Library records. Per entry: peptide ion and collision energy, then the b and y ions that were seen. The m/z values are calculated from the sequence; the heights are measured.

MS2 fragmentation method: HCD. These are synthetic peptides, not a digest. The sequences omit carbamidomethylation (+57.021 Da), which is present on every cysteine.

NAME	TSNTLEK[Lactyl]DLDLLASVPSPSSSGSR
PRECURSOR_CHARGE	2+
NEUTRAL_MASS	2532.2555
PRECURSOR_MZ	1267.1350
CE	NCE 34
Peak	m/z	I(rel)	annotation
1	175.119	5	y1
2	189.087	1	b2
3	303.130	3	b3
4	319.172	3	y3
5	404.178	4	b4
6	406.204	2	y4
7	493.237	2	y5
8	517.262	1	b5
9	580.269	1	y6
10	646.304	3	b6
11	677.321	16	y7
12	764.353	4	y8
13	846.420	3	b7
14	861.406	100	y9
15	960.474	15	y10
16	961.447	8	b8
17	1047.506	29	y11
18	1074.531	2	b9
19	1118.544	35	y12
20	1189.558	5	b10
21	1231.628	17	y13
22	1302.642	3	b11
23	1344.712	10	y14
24	1459.739	12	y15
25	1572.823	4	y16
26	1573.796	5	b14
27	1687.850	6	y17
28	1887.966	3	y18
//

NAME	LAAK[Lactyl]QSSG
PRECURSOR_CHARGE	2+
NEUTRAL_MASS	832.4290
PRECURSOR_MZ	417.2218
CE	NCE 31
Peak	m/z	I(rel)	annotation
1	163.071	100	y2
2	185.128	89	b2
3	228.644	12	b4++
4	250.103	16	y3
5	256.166	10	b3
6	292.674	19	b5++
7	336.190	17	b6++
8	360.680	1	y7++
9	378.162	7	y4
10	456.282	52	b4
11	578.278	3	y5
12	584.340	31	b5
13	671.372	23	b6
14	758.404	5	b7
//

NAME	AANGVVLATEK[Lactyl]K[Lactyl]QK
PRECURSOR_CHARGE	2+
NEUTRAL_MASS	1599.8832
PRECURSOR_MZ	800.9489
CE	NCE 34
Peak	m/z	I(rel)	annotation
1	143.081	10	b2
2	147.113	53	y1
3	275.171	8	y2
4	475.287	35	y3
5	663.867	100	b12++
6	675.404	28	y4
7	804.446	18	y5
8	905.494	51	y6
9	976.531	93	y7
10	1089.615	95	y8
11	1188.683	75	y9
12	1287.752	9	y10
13	1326.726	6	b12
//

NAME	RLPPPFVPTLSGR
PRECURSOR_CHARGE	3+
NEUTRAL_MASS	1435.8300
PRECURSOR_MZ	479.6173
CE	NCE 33
Peak	m/z	I(rel)	annotation
1	175.119	21	y1
2	184.126	23	b3++
3	232.140	4	y2
4	232.653	31	b4++
5	270.192	14	b2
6	281.179	8	b5++
7	315.682	25	y6++
8	319.172	7	y3
9	367.245	11	b3
10	432.257	18	y4
11	464.298	2	b4
12	533.304	27	y5
13	561.351	1	b5
14	630.357	100	y6
15	708.419	68	b6
16	729.425	4	y7
17	807.488	12	b7
18	876.494	2	y8
//

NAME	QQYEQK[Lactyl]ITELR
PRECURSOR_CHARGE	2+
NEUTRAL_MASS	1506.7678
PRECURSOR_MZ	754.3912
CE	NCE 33
Peak	m/z	I(rel)	annotation
1	175.119	33	y1
2	257.124	19	b2
3	288.203	41	y2
4	417.246	15	y3
5	420.188	6	b3
6	518.293	71	y4
7	549.230	3	b4
8	631.377	63	y5
9	831.493	52	y6
10	959.552	56	y7
11	1088.595	51	y8
12	1251.658	100	y9
13	1379.717	4	y10
//

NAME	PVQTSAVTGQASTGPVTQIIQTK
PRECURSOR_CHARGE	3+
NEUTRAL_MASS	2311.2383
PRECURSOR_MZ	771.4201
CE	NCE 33
Peak	m/z	I(rel)	annotation
1	147.113	19	y1
2	197.128	39	b2
3	248.160	25	y2
4	325.187	52	b3
5	376.219	30	y3
6	426.235	33	b4
7	489.303	51	y4
8	513.267	19	b5
9	514.311	26	y9++
10	542.822	6	y10++
11	584.304	55	b6
12	593.346	3	y11++
13	602.387	33	y5
14	683.372	73	b7
15	730.446	26	y6
16	784.420	37	b8
17	815.444	2	y16++
18	831.493	81	y7
19	841.441	9	b9
20	930.562	18	y8
21	969.500	20	b10
22	1027.615	100	y9
23	1040.537	10	b11
24	1084.636	81	y10
25	1185.684	36	y11
26	1272.716	35	y12
27	1285.638	6	b14
28	1343.753	14	y13
//

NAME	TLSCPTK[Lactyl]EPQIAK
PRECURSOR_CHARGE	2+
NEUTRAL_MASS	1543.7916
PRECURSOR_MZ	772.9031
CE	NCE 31
Peak	m/z	I(rel)	annotation
1	147.113	51	y1
2	215.139	57	b2
3	218.150	20	y2
4	302.171	9	b3
5	331.234	9	y3
6	542.306	51	y9++
7	543.760	2	b9++
8	556.345	56	y5
9	559.254	5	b5
10	660.302	8	b6
11	685.388	33	y6
12	699.850	2	b12++
13	885.504	12	y7
14	986.552	8	y8
15	1083.604	100	y9
//

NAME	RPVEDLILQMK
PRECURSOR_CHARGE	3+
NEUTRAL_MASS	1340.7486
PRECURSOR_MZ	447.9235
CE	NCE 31
Peak	m/z	I(rel)	annotation
1	147.113	100	y1
2	254.161	4	b2
3	278.153	8	y2
4	299.153	1	b5++
5	316.694	1	y5++
6	353.230	1	b3
7	373.236	1	y6++
8	406.212	9	y3
9	482.272	4	b4
10	495.270	1	y8++
11	519.296	23	y4
12	597.299	38	b5
13	632.380	17	y5
14	710.383	17	b6
15	745.464	1	y6
16	823.467	1	b7
17	860.491	2	y7
18	936.551	1	b8
//

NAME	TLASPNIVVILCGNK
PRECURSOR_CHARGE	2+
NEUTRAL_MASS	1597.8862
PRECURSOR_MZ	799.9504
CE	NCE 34
Peak	m/z	I(rel)	annotation
1	147.113	41	y1
2	215.139	100	b2
3	261.156	31	y2
4	286.176	38	b3
5	318.177	11	y3
6	373.208	19	b4
7	478.208	30	y4
8	591.292	46	y5
9	704.376	50	y6
10	803.444	62	y7
11	902.513	81	y8
12	1015.597	23	y9
13	1129.640	21	y10
14	1226.693	62	y11
15	1313.725	24	y12
16	1384.762	27	y13
//